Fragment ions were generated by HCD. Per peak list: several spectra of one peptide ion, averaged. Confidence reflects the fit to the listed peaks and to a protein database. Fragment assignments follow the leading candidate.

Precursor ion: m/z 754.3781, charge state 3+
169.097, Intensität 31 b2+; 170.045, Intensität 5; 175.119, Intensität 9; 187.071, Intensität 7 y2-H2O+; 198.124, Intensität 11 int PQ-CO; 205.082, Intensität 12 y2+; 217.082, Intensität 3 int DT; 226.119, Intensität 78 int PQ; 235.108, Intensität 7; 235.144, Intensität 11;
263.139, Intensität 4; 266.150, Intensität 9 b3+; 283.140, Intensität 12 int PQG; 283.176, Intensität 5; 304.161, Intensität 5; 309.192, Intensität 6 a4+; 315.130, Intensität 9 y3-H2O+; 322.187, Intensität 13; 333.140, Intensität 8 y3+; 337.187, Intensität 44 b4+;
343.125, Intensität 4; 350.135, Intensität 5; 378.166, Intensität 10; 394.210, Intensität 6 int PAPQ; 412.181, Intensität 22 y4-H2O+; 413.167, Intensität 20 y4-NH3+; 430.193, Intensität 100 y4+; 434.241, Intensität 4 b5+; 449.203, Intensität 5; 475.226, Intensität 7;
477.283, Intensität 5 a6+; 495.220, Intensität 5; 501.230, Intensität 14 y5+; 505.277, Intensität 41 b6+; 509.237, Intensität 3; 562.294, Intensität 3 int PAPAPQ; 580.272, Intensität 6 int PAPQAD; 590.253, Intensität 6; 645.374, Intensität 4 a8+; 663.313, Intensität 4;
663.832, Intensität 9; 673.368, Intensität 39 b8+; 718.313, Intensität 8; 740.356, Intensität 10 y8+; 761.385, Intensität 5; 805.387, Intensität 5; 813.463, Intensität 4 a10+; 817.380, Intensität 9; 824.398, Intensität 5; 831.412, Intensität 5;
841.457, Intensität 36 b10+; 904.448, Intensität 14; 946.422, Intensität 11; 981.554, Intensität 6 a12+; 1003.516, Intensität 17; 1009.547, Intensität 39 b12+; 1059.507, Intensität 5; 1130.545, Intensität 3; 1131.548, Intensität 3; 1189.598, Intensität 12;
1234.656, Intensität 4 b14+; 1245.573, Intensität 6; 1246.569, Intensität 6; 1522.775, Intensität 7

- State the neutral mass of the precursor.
  2260.112 Da, calculated as (m/z − 1.00728) × 3.

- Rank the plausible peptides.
  PAPAPAPAPAPAPQADTPAAAPQGE - 99%

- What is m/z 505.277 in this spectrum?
  Ion: b6+. m/z: 505.277. Corresponds to the first 6 residues (PAPAPA), charge 1+.

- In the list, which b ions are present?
  b2, b3, b4, b5, b6, b8, b10, b12 and b14.

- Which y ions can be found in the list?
  y2, y3, y4, y5 and y8.

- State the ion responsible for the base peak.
  You are looking at y4+ at m/z 430.193, which corresponds to the last 4 residues (PQGE), charge 1+.